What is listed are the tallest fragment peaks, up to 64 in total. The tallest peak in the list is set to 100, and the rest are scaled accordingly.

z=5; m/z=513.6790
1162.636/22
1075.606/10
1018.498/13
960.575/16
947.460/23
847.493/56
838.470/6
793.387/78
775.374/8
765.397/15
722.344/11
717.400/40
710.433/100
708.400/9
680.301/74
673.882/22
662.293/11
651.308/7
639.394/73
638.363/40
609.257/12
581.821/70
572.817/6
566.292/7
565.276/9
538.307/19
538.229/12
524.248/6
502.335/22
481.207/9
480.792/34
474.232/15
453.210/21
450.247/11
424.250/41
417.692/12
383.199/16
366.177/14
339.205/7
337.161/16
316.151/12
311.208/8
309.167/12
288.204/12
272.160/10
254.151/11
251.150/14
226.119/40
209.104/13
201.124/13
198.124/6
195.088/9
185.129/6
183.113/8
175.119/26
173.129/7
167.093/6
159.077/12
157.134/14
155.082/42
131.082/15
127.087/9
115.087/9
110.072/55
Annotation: 175.119 = y1 +R | 288.204 = y2 +L | 502.335 = y3 +K[hydroxyisobutyryl] | 639.394 = y4 +H | 710.433 = y5 +A | 847.493 = y6 +H | 424.250 = y6^2 | 960.575 = y7 +L | 480.792 = y7^2 | 1075.606 = y8 +D | 538.307 = y8^2 | 1162.636 = y9 +S | 581.821 = y9^2 | 638.363 = y10^2 +L | 673.882 = y11^2 +A | 717.400 = y12^2 +S | 337.161 = b4 | 450.247 = b5 +L | 565.276 = b6 +D | 680.301 = b7 +D | 793.387 = b8 +L | 947.460 = b10 +PG | 474.232 = b10^2 | 1018.498 = b11 +A | 566.292 = b12^2 +L | 572.817 = y9-H2O^2 | 708.400 = y12-H2O^2 | 662.293 = b7-H2O | 775.374 = b8-H2O | 115.087 = a2 | 309.167 = a4 | 127.087 = int(PG-CO) | 131.082 = int(SA-CO) | 155.082 = int(PG) | 157.134 = int(AL-CO) | 159.077 = int(SA) | 167.093 = int(GH-CO) | 173.129 = int(LS-CO) | 183.113 = int(LS-H2O) | 185.129 = int(AL) | 195.088 = int(GH) | 201.124 = int(LS) | 209.104 = int(HA) | 226.119 = int(PGA) | 251.150 = int(HL) | 254.151 = int(ALS-H2O) | 272.160 = int(ALS) | 316.151 = int(LSD) | 339.205 = int(LPGA) | 366.177 = int(HLD) | 453.210 = int(SDLH) | 481.207 = int(HLDD) | 110.072 = Imm-H
First choice: AAGHLDDLPGALSALSDLHAHK[hydroxyisobutyryl]LR, 90%
Mods: hydroxyisobutyrylation on K22
Precursor error: +3.1 ppm
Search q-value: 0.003
Neutral mass: 2563.359 Da
Peptide ends: one end was not made by the enzyme

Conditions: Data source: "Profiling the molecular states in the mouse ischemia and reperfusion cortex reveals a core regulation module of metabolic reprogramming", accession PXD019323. The sample was sourced from Mus musculus. The peptides come from proteins digested with trypsin. Acquired on Q Exactive Plus with HCD.